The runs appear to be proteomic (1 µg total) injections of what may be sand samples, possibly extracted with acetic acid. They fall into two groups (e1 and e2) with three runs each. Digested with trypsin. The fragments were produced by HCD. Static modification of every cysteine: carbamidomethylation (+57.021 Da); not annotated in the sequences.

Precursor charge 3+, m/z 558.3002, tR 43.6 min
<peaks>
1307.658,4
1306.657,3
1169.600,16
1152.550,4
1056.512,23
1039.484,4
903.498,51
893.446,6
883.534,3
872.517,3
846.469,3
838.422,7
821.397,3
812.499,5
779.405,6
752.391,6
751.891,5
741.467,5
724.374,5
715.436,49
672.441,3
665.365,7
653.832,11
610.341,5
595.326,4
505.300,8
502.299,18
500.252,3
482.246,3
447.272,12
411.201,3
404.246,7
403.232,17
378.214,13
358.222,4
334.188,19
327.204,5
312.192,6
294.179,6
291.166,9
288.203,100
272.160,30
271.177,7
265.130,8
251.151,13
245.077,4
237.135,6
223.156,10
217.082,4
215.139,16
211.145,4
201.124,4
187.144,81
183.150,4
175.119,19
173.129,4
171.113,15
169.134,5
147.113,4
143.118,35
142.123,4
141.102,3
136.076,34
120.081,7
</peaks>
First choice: VAPVHLYNNYVDIR - 99%
Modifications: none
Calculated monoisotopic mass: 1671.8733 Da
Bonds covered: 11 of 13
Observed mass: 1671.879 Da
Residues whose order the peaks leave open: V1-A2, P3-V4
Labelled peaks: {"Imm-Y": 136.076, "a2": 143.118, "b2": 171.113, "y1": 175.119, "int(HL-CO)": 223.156, "int(VH)": 237.135, "int(HL)": 251.151, "y2-NH3": 271.177, "y2": 288.203, "int(PVH)": 334.188, "y3": 403.232, "int(PVHL)": 447.272, "y4": 502.299, "y10 2+": 653.832, "y5": 665.365, "int(PVHLYN)": 724.374, "y12 2+": 751.891, "y12 2+ isotope": 752.391, "y6": 779.405, "y7": 893.446, "y8-NH3": 1039.484, "y8": 1056.512, "y9": 1169.600, "y10": 1306.657, "y10 isotope": 1307.658}